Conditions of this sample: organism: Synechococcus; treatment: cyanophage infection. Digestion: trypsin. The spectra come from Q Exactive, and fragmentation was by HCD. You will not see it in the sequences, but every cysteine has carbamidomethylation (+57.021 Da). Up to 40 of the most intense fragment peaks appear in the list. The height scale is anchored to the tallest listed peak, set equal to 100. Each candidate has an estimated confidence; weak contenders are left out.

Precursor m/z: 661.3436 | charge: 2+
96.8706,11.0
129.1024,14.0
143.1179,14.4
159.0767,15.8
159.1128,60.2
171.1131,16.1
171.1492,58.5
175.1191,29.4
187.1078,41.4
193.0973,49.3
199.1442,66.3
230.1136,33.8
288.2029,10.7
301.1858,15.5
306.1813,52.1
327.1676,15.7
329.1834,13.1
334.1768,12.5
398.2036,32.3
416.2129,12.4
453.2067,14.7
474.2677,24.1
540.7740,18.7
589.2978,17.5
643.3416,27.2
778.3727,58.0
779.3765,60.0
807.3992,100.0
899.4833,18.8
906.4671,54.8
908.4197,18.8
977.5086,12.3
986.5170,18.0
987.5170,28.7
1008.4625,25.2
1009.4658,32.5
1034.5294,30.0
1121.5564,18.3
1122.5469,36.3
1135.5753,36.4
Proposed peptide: SVTGAVFADGELR
Confidence in the match: near certain, 99%
PTMs: none
Molecular formula: C57H92N16O20
Calculated mass: 1320.6674 Da
Precursor error: +4.0 ppm
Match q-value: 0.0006
Assignments: a2 = 159.1128; y1 = 175.1191; b2 = 187.1078; int TGA = 230.1136; y2 = 288.2029; b4-H2O = 327.1676; int VTGA = 329.1834; b5-H2O = 398.2036; b5 = 416.2129; y4 = 474.2677; y5 = 589.2978; y7 = 807.3992; y8 = 906.4671; y9 = 977.5086; y10 = 1034.5294; y11 = 1135.5753